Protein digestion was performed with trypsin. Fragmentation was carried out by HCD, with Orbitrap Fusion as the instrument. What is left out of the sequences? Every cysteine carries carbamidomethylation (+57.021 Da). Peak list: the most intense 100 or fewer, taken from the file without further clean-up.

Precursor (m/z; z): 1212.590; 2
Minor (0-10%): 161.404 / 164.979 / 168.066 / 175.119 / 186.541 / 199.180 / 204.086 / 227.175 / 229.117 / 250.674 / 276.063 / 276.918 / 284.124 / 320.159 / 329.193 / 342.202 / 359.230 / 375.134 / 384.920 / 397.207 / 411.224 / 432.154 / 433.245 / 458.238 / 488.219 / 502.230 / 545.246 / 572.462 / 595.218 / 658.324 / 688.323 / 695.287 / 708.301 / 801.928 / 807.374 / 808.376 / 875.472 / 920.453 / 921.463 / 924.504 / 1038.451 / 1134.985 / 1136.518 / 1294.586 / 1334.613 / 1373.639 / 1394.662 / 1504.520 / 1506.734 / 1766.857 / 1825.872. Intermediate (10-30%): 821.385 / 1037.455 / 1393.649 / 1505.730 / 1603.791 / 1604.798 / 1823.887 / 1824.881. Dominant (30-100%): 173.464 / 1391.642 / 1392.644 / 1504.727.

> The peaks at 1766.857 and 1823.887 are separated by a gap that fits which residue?
The step is 57.030; glycine (G) has residue mass 57.021 and matches it.

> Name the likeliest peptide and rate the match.
LIDCVGYVIPSAVGYETEEGPR
Match confidence: 99%

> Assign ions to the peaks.
1391.642 is y13; 1392.644 is y13 M+1; 1504.727 is y14; 1393.649 is y13 M+2; 1505.730 is y14 M+1; 1604.798 is y15 M+1; 1824.881 is y17 M+1; 1603.791 is y15; 1823.887 is y17; 1037.455 is y9; 821.385 is b7; 1506.734 is y14 M+2; 329.193 is y3; 920.453 is b8; 1825.872 is y17 M+2; 342.202 is b3; 1136.518 is y10; 1038.451 is y9 M+1; 921.463 is b8 M+1; 284.124 is internal EGP; 1294.586 is y12; 1394.662 is y13 M+3; 375.134 is internal DCV; 276.063 is internal DC; 199.180 is a2; 1766.857 is y16; 227.175 is b2; 688.323 is y6; 502.230 is b4; 488.219 is internal IDCV; 458.238 is y4; 1373.639 is y13-H2O; 433.245 is internal GYVI; 432.154 is internal DCVG; 320.159 is internal VGY; 658.324 is b6; 175.119 is y1; 229.117 is internal ID

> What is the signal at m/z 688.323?
m/z 688.323 corresponds to y6, i.e. the last 6 residues (TEEGPR), charge 1+.

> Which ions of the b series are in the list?
b2, b3, b4, b6, b7 and b8.

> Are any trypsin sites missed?
None.

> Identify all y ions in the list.
y1, y3, y4, y6, y9, y10, y12, y13, y14, y15, y16 and y17.